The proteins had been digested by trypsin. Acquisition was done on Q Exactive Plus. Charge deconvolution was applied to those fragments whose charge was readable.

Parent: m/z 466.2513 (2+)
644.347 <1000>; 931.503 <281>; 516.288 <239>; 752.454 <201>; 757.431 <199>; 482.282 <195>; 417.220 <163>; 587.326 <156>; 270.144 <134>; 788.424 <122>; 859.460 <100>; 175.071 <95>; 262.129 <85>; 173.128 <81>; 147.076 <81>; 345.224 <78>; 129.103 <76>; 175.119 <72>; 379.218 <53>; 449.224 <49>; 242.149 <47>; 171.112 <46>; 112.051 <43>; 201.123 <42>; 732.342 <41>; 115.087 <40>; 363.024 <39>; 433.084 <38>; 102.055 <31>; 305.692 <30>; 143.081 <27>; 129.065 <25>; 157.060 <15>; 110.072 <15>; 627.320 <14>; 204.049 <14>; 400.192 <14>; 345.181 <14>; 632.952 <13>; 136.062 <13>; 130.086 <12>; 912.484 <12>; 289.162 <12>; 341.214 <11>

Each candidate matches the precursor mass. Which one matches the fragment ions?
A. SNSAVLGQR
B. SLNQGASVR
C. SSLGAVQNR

C fits best. Series b and y, matched ions: 1 for A, 2 for B and 10 for C.

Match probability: 0.99
Fragment annotation: 129.065 internal-GA, 147.076 a2, 157.060 b2-H2O, 171.112 internal-LG, 173.128 internal-SL-CO, 175.071 b2, 175.119 y1, 201.123 internal-SL, 242.149 internal-LGA, 270.144 b3-H2O, 289.162 y2, 345.181 b4, 379.218 y7^2, 400.192 y3-NH3, 417.220 y3, 516.288 y4, 587.326 y5, 627.320 y6-NH3, 644.347 y6, 757.431 y7